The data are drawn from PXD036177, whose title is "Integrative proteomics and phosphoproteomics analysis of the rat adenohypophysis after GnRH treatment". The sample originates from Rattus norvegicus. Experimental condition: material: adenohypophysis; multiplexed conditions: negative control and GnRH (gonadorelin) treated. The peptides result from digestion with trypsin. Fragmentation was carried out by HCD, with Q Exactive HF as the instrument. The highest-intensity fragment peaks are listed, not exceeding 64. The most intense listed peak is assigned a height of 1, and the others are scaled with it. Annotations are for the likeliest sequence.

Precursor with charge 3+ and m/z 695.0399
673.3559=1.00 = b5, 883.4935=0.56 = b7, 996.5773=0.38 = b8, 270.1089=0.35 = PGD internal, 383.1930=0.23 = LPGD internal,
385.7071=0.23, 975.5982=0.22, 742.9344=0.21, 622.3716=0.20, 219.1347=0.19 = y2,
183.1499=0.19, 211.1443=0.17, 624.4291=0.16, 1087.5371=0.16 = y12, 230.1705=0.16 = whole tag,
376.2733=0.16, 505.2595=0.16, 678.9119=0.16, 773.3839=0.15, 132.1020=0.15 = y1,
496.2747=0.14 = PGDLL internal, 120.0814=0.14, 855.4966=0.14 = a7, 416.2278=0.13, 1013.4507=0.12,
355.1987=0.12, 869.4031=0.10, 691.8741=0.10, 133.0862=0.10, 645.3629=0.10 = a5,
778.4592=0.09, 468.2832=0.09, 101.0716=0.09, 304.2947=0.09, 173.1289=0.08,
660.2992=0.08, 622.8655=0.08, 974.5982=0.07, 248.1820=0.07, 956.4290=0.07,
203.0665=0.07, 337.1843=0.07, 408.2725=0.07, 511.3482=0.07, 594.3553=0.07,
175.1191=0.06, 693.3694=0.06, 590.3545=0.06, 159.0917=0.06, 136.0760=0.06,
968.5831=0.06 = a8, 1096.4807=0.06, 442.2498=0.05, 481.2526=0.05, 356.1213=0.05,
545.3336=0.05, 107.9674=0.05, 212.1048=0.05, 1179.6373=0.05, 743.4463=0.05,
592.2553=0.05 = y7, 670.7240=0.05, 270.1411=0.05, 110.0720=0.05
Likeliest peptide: [+229.1629]-MGSPAPLLPGDLLGGGSDSI, probability 0.90
Monoisotopic mass: 2082.0870 Da
Error: +5.2 ppm
Intensity explained: 43%
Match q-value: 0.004
Precursor neutral mass: 2082.098 Da
Order not shown by the fragments: M1-A5, P6-L7, P9-L13, G14-D18